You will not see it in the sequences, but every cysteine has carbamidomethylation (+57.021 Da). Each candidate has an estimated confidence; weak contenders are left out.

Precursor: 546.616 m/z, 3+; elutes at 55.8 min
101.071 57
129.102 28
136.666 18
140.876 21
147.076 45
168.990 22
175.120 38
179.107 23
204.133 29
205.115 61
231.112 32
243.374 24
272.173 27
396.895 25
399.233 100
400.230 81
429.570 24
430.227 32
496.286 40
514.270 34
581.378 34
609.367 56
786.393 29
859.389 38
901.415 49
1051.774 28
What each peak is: 175.120: y1 +R; 400.230: y3 +PQ; 514.270: y4 +N; 786.393: y7 +GSQ; 901.415: y8 +D; 399.233: b3 +RLE; 496.286: b4 +P; 609.367: b5 +L; 581.378: a5; 101.071: immonium Q
Proposed peptide: RLEPLQDGSQNPQR
Estimated probability: 99%
Chemical formula: C67H112N24O24 | Calculated mass: 1636.8281 Da | Explained intensity: 52% | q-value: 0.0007 | From protein: glutamate synthase (NADH) (LOC112291706, A0A2K1JGX6) | Species: Physcomitrium patens | Neutral mass: 1636.826 Da

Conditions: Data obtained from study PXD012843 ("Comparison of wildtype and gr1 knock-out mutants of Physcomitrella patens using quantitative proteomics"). In terms of species, the sample is from Physcomitrium patens. Digest: trypsin. The measurements used Q Exactive as the mass spectrometer and HCD for fragmentation.